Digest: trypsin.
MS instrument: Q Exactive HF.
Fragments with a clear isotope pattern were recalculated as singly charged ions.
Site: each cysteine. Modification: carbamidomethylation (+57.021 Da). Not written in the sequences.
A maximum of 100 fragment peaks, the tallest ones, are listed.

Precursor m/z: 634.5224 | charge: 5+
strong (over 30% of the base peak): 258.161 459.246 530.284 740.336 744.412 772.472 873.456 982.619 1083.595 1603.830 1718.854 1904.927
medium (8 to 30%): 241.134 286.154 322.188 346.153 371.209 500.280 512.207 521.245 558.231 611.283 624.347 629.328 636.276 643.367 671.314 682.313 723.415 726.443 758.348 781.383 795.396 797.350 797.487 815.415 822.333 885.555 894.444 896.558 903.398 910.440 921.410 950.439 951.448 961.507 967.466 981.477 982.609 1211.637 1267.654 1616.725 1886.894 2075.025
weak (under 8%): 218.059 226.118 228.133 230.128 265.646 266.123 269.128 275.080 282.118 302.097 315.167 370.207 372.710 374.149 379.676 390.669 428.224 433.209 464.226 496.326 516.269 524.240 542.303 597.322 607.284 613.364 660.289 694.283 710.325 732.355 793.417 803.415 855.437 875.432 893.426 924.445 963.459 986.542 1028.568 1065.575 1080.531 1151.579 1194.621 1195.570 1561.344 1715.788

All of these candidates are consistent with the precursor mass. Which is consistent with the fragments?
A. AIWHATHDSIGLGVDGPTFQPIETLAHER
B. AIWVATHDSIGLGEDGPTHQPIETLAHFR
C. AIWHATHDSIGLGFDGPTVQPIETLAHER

B fits best. Totals of matched b and y ions: 5 for A, 23 for B and 5 for C.

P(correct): 0.99
Assigned peaks:
- internal-QP, 226.118
- internal-GLG, 228.133
- y3^2, 230.128
- internal-WV-CO, 258.161
- y4^2, 265.646
- internal-HQ, 266.123
- internal-WV, 286.154
- internal-GED, 302.097
- y2, 322.188
- b3, 371.209
- y6^2, 372.710
- y7-H2O^2, 428.224
- y3, 459.246
- internal-PTHQ, 464.226
- y13^3, 516.269
- y4, 530.284
- y9^2, 542.303
- y10-H2O^2, 597.322
- b6-H2O, 624.347
- y5, 643.367
- y6, 744.412
- y14-H2O^2, 793.417
- y7-H2O, 855.437
- y7, 873.456
- b8, 894.444
- y16^2, 924.445
- b9-H2O, 963.459
- b9, 981.477
- y8, 986.542
- y9-H2O, 1065.575
- y9, 1083.595
- b11, 1151.579
- y10-NH3, 1194.621
- y10, 1211.637
- y14, 1603.830
- y15, 1718.854
- y17-H2O, 1886.894
- y17, 1904.927
- y19, 2075.025